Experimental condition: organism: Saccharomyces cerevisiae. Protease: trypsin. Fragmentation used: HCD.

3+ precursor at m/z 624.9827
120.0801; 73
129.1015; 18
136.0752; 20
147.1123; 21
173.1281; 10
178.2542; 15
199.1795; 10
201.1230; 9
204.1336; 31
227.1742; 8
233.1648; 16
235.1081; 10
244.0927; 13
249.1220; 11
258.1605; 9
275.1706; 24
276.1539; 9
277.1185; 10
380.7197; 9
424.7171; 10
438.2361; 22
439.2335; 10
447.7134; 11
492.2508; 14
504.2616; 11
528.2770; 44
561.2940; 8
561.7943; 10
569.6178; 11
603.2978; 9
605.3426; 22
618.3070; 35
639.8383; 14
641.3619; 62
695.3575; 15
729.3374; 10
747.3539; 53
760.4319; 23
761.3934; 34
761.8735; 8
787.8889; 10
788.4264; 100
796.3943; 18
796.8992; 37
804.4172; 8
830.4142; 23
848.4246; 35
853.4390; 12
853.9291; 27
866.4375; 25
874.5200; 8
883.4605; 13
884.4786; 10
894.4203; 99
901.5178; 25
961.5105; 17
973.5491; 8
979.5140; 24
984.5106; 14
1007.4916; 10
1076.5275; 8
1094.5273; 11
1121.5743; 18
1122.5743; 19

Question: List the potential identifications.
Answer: SPGHLISSSLFENDIEK
Confidence: 0.99

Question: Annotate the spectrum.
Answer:
120.0801: immonium F
129.1015: y1-H2O
147.1123: y1
276.1539: y2
424.7171: b9-H2O²⁺
447.7134: y7²⁺
492.2508: b5
504.2616: y4
605.3426: b6
618.3070: y5
729.3374: y6-H2O
747.3539: y6
761.3934: b8-H2O
848.4246: b9-H2O
866.4375: b9
894.4203: y7
961.5105: b10-H2O
979.5140: b10
1007.4916: y8
1076.5275: y9-H2O
1094.5273: y9